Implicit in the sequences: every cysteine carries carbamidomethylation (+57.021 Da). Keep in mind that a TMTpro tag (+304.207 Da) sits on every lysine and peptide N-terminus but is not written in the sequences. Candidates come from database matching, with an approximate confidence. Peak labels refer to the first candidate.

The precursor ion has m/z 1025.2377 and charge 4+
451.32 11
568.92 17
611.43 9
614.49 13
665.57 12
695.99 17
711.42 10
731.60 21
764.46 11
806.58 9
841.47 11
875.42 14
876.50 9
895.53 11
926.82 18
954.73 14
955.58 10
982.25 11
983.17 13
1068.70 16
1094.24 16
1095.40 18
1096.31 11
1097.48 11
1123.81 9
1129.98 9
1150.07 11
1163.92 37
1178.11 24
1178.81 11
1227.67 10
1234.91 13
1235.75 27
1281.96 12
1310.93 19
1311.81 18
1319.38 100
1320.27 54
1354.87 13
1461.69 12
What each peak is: 841.47 y4 | 954.73 y5 +I | 1319.38 y21^2 | 1354.87 y22^2 +A | 665.57 b3 +SSW | 764.46 b4 +V | 895.53 b5 +M | 1227.67 b8 +TCA | 1461.69 b10 +YA | 451.32 y1 or a2 | 955.58 y5 13C
Candidate peptides:
* SSWVMTCAYAPSGNFVACGGLDNM[Oxidation]CSIYNLK: 0.90
Molecular formula: C165[13C]14H275N41[15N]4O54S5 | Mass error: +2.6 ppm | Bond coverage: 8 of 30 | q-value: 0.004 | Measured neutral mass: 4096.922 Da | Residues the ladder does not order: S1-W3, T6-A8, P11-S26, Y28-K31

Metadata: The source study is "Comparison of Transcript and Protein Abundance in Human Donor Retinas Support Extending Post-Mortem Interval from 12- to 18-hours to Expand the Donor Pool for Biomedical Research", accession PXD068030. The sample was prepared from Homo sapiens. Experimental condition: material: retina (macular punch inferior to fovea); mixed in multiplex: post-mortem interval 12 h and 18 h, 7 donors; fraction: high pH fraction 33% acetonitrile. The peptides come from proteins digested with trypsin. MS2 spectra: CID, acquired on Orbitrap Eclipse. Fragment masses are of low resolution, good to about 0.5 m/z.